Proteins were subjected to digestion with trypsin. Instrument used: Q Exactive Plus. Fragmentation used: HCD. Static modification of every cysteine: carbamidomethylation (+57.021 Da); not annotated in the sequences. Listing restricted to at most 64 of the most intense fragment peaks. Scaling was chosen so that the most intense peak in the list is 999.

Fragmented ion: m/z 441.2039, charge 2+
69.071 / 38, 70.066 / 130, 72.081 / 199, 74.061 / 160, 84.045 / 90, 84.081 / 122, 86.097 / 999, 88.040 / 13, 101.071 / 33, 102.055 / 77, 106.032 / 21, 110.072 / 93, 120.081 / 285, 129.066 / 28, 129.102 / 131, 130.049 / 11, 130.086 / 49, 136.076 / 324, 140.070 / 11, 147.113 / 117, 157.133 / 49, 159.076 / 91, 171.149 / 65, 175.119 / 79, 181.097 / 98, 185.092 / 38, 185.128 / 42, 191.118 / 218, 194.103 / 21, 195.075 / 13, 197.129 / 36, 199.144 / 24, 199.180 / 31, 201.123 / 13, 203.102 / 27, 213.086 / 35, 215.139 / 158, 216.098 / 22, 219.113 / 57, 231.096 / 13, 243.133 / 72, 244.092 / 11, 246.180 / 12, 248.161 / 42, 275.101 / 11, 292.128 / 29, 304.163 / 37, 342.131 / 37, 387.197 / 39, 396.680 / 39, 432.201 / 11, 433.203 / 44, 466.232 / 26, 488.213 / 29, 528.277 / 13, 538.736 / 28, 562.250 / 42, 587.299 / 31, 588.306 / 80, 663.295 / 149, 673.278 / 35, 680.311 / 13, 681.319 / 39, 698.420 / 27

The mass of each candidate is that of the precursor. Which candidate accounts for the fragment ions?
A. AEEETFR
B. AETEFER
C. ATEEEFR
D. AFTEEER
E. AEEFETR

Answer: D, AFTEEER.

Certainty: confident
Peaks accounted for:
mz,ion
175.119,y1
304.163,y2
433.203,y3
562.250,y4
663.295,y5
219.113,b2
396.680,y6-H2O²⁺
191.118,a2
432.201,parent-H2O²⁺
74.061,imm. T
84.045,imm. E-H2O
102.055,imm. E
120.081,imm. F